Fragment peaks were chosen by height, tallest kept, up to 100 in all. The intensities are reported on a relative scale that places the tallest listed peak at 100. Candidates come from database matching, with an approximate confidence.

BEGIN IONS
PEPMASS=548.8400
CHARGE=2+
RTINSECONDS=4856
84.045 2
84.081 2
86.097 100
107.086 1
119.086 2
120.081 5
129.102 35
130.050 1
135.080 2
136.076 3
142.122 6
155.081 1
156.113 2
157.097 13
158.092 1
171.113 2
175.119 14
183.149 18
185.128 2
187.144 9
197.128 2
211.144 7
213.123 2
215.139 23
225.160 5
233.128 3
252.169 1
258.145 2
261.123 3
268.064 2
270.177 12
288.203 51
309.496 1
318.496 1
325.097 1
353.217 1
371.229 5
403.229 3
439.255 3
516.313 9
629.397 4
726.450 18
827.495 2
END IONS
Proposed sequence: GVITPIIDLR
Reliability: near certain
Calculated monoisotopic mass: 1095.6652 Da; Error: +0.2 ppm; Intensity explained: 86%; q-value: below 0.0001; From protein: CheW-like domain protein (BG04_1086, A0A0B6ALV0); Observed mass: 1095.665 Da; Order not fixed by the main ion series: G1-V2
Peak assignments: 86.097 (imm(L/I)) | 129.102 (a2) | 157.097 (b2) | 158.092 (y1-NH3) | 175.119 (y1) | 183.149 (int PI-CO) | 187.144 (int IT-CO) | 197.128 (int IT-H2O) | 211.144 (int PI) | 215.139 (int IT) | 252.169 (b3-H2O) | 270.177 (b3) | 288.203 (y2) | 353.217 (b4-H2O) | 371.229 (b4) | 403.229 (y3) | 439.255 (int PIID) | 516.313 (y4) | 629.397 (y5) | 726.450 (y6) | 827.495 (y7)

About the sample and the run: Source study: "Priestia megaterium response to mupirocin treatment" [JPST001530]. Derived from Priestia megaterium NBRC 15308 = ATCC 14581. Sample details: strain: NBRC 15308 (ATCC 14581). Proteins were subjected to digestion with trypsin. Instrument = Q Exactive.